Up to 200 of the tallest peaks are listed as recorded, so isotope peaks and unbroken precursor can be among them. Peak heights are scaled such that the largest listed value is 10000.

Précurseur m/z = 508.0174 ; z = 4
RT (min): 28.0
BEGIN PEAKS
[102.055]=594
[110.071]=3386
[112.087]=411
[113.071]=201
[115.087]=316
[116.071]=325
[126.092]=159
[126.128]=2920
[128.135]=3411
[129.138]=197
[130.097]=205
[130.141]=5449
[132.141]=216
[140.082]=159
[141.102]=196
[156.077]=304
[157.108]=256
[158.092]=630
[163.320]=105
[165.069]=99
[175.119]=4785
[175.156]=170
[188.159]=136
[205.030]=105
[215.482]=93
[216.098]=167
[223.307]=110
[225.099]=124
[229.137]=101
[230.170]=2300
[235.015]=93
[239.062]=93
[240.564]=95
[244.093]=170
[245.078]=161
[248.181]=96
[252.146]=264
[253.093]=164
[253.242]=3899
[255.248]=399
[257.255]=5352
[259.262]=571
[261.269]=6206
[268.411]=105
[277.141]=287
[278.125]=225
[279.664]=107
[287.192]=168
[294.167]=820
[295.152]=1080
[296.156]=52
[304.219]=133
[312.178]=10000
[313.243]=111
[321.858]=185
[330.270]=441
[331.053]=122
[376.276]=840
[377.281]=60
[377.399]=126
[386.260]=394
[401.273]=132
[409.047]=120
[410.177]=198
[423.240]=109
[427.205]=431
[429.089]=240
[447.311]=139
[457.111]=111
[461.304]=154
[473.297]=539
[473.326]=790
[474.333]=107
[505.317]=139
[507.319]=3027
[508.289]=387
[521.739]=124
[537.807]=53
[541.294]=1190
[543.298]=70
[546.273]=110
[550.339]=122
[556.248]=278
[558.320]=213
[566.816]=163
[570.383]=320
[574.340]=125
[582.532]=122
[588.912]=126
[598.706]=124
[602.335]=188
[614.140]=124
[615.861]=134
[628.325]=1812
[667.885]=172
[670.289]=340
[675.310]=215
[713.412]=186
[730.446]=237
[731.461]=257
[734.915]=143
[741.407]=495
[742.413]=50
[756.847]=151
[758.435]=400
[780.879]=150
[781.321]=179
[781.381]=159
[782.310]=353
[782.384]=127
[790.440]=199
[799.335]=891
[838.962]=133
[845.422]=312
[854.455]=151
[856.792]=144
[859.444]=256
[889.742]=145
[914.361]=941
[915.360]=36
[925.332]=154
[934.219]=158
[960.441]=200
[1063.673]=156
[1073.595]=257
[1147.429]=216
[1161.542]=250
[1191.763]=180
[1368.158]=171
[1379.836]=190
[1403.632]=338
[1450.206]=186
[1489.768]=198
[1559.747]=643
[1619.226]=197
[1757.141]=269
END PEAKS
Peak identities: 175.119 = y1; 312.178 = y2; 427.205 = y3; 556.248 = y4; 670.289 = y5; 799.335 = y6; 914.361 = y7; 287.192 = b1; 558.320 = b3; 279.664 = b3^2+; 758.435 = b5; 615.861 = b7^2+; 859.444 = b11^2+; 157.108 = y1-H2O; 158.092 = y1-NH3; 294.167 = y2-H2O; 295.152 = y2-NH3; 410.177 = y3-NH3; 781.321 = y6-H2O; 782.310 = y6-NH3; 541.294 = b3-NH3; 628.325 = b4-NH3; 741.407 = b5-NH3; 730.446 = a5; 216.098 = int EN-CO; 225.099 = int DH-CO; 244.093 = int EN; 245.078 = int DE; 253.093 = int DH; 602.335 = int K[TMT6plex]DE; 102.055 = immonium E; 110.071 = immonium H; 112.087 = immonium R-NH3; 230.170 = whole tag; 126.128 = tag reporter; 128.135 = tag reporter; 129.138 = tag reporter; 130.141 = tag reporter; 296.156 = y2-NH3 M+1; 742.413 = b5-NH3 M+1; 915.360 = y7 M+1
Rank 1: [TMT6plex]-GRDSIK[TMT6plex]DENEDHR - confident
Mods: a TMT 6/10/11-plex tag on the N-terminus and a TMT 6/10/11-plex tag on K6 | Monoisotopic mass: 2028.0390 Da | Source protein: glutamine--fructose-6-phosphate transaminase (isomerizing) (MGAL_10B021185, A0A8B6EZL0) | Species: Mytilus galloprovincialis | Observed mass: 2028.040 Da

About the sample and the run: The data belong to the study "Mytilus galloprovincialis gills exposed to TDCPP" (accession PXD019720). organism=Mytilus galloprovincialis. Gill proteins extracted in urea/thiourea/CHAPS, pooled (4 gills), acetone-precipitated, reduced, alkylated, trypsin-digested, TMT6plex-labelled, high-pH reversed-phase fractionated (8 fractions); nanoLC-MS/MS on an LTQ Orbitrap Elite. Conditions of this sample: run type: fraction series; material: gills; mixed conditions: control, solvent control (acetone) and TDCPP 10 µg/L at 7 and 28 days; extract: high pH reversed-phase peptide fraction; fraction: fraction 1. Cleavage enzyme: trypsin. MS used: LTQ Orbitrap Elite.